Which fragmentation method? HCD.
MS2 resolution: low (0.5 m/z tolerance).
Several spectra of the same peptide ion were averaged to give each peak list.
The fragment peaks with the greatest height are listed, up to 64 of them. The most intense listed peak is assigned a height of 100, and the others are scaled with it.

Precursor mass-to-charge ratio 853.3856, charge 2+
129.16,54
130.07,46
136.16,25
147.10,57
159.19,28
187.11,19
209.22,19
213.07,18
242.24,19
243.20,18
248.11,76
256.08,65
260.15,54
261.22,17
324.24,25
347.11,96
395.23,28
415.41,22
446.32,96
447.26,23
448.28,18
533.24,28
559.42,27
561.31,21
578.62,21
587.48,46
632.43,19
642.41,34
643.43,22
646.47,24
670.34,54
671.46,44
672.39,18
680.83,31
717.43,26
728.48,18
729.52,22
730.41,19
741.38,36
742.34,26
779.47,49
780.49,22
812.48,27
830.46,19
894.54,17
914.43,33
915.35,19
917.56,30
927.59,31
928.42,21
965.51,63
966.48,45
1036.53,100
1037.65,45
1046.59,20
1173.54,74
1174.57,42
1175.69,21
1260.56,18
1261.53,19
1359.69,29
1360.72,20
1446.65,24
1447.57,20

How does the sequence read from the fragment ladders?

The neutral mass calculated from the precursor m/z 853.3856 and charge 2+ is 1704.757 Da.

From the C-terminus, the y series, with water plus one proton (19.018) as its origin:
y1 147.10: +128.08 = K/Q
y2 260.15: +113.05 = L/I
y ion 446.32: +186.17 = a gap, perhaps W, or A + D, or E + G, or S + V
y ion 561.31: +114.99 = D
y ion 632.43: +71.12 = A
y ion 779.47: +147.04 = F
y ion 894.54: +115.07 = D
y ion 965.51: +70.97 = A
y ion 1036.53: +71.02 = A
y ion 1173.54: +137.01 = H
y ion 1359.69: +186.15 = W
Step from the final y ion to the whole peptide (MH+): 346.07 = a stretch that the mass alone does not identify

Stepping through the b ions from the N-terminus, beginning from a proton (1.007):
b ion 248.11: +247.10 = a stretch that the mass alone does not identify
b ion 347.11: +99.00 = V
b ion 533.24: +186.13 = W
b ion 670.34: +137.10 = H
b ion 741.38: +71.04 = A
b ion 812.48: +71.10 = A
b ion 1260.56: +448.08 = a stretch that the mass alone does not identify
b ion 1446.65: +186.09 = a gap, perhaps W, or A + D, or E + G, or S + V
From the last b ion to the whole peptide (MH+, less water): 241.10 = a gap, perhaps K/Q + L/I

What the steps support is [247.10 Da]VWHAADFAD[186.09 Da]L(K/Q); they leave the rest open. Any L could be I.

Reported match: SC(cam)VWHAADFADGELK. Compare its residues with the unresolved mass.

SC(cam) weighs 247.063, for the gap of 247.10.
GE weighs 186.064, for the gap of 186.09.
Its calculated mass is 1704.757 Da, and the precursor gives 1704.757.

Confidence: confident, 99%
Annotated peaks: 129.16 -> y(1)-H2O+, 147.10 -> y(1)+, 159.19 -> imm(W), 242.24 -> y(2)-H2O+, 248.11 -> b(2)+, 260.15 -> y(2)+, 347.11 -> b(3)+, 446.32 -> y(4)+, 447.26 -> y(4)+ isotope, 533.24 -> b(4)+, 561.31 -> y(5)+, 587.48 -> y(11)++, 632.43 -> y(6)+, 670.34 -> b(5)+, 741.38 -> b(6)+, 779.47 -> y(7)+, 780.49 -> y(7)+ isotope, 812.48 -> b(7)+, 894.54 -> y(8)+, 965.51 -> y(9)+, 966.48 -> y(9)+ isotope, 1036.53 -> y(10)+, 1037.65 -> y(10)+ isotope, 1173.54 -> y(11)+, 1174.57 -> y(11)+ isotope, 1260.56 -> b(11)+, 1359.69 -> y(12)+, 1360.72 -> y(12)+ isotope, 1446.65 -> b(13)+, 1447.57 -> b(13)+ isotope